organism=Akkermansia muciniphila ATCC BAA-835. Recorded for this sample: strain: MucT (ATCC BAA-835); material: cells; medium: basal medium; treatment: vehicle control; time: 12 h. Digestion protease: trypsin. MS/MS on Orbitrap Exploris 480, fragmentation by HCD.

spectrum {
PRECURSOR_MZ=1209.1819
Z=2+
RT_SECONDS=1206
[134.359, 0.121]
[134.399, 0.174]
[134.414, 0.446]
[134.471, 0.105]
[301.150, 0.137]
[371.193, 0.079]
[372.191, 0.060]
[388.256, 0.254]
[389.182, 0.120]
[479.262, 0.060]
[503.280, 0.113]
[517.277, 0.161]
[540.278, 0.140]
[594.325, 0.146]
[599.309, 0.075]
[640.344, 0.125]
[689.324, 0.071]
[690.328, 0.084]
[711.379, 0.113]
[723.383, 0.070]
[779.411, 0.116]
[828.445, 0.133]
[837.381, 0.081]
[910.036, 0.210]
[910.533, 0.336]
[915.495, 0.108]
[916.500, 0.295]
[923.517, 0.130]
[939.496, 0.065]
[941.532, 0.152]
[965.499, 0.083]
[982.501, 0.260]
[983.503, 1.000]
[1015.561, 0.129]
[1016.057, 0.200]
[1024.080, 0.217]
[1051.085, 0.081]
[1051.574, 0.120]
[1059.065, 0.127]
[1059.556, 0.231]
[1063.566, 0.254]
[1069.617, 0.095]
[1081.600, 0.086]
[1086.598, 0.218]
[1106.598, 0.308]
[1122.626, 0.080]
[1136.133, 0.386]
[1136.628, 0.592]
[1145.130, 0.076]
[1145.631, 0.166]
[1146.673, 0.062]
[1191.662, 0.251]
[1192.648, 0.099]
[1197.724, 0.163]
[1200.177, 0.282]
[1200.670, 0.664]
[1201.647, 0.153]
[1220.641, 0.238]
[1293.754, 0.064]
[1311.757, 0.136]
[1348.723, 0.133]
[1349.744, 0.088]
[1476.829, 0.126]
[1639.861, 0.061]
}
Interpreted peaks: 388.256 y_4 | 503.280 y_5 | 640.344 y_6 | 711.379 y_7 | 1106.598 y_11 | 1220.641 y_12 | 1348.723 y_13 | 1476.829 y_14 | 910.036 y_17^2+ | 1024.080 y_19^2+ | 1081.600 y_20^2+ | 371.193 b_4 | 599.309 b_6 | 828.445 b_8 | 941.532 b_9 | 1069.617 b_10 | 1197.724 b_11 | 1311.757 b_12 | 1015.561 b_19^2+ | 1051.085 b_20^2+ | 1086.598 b_21^2+ | 1136.133 b_22^2+ | 923.517 b_9-18 | 1293.754 b_12-18 | 1200.177 parent-18^2+ | 1200.670 parent-17^2+ | 910.533 y_17^2+ isotope | 1016.057 b_19^2+ isotope | 1136.628 b_22^2+ isotope
Top hit: ALADLDKTIKKNPQGLAHDAAVK
Confidence in the match: 99%
Other contenders: none close
Molecular formula: C106H181N31O33
Calculated monoisotopic mass: 2416.3438 Da
Precursor error: +2.2 ppm
From protein: Uncharacterized protein (Amuc_1473, B2UL22)
Residues: 97-119
Residues the ladder does not order: A1-A3, L5-D6, K7-T8, P13-L16